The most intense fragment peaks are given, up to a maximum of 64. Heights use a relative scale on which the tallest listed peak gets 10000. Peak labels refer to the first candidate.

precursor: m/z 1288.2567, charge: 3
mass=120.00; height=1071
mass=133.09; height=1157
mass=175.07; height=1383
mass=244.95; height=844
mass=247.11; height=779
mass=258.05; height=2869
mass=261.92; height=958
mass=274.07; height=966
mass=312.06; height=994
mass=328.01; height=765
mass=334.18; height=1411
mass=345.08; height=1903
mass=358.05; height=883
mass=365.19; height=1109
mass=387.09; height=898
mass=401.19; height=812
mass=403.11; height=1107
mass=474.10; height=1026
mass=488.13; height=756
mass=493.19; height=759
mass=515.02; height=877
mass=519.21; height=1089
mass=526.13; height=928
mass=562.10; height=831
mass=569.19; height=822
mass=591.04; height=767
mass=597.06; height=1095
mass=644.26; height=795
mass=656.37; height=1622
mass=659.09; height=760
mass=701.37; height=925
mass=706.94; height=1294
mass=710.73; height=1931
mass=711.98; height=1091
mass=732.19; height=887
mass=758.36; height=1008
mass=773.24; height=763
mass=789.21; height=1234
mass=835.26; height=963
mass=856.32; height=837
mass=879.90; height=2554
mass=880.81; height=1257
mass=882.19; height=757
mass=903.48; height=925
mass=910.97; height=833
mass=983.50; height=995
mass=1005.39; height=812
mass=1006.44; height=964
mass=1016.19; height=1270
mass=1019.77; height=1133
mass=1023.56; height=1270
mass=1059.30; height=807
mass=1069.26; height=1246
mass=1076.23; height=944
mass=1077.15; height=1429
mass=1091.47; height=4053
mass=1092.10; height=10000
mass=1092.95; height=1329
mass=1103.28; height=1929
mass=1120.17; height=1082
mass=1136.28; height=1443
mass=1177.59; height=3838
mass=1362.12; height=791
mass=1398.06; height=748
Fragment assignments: 120.00 [imm(F)] | 175.07 [y1] | 247.11 [b2] | 274.07 [y2] | 334.18 [b3] | 403.11 [y3] | 591.04 [b5] | 701.37 [y11^2 or y17^3] | 856.32 [b8] | 879.90 [y14^2] | 882.19 [b16^2] | 1005.39 [y8-H2O] | 1006.44 [y8-NH3] | 1023.56 [y8] | 1059.30 [y27^3] | 1091.47 [y28^3] | 1177.59 [y30^3]
Matches:
* FVSPC(cam)PPAVDAPMDDYVKDPMEHQLQVFMDEVR | 90%
Molecular formula: C170H256N42O53S4 | Calculated mass: 3861.7511 Da | Mass error: -0.7 ppm | Bonds covered: 11 of 32 | Residues whose order the peaks leave open: F1-V2, P4-C5, P7-A8, V9-Y16, V17-D19, P20-L25, Q26-D30

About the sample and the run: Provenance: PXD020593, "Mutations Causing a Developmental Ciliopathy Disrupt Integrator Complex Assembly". The study's record names Drosophila melanogaster and Homo sapiens. Sample details: strain: S2. The peptides come from proteins digested with trypsin. Instrument used: Orbitrap Fusion. Expect fragment mass errors of up to 0.5 m/z.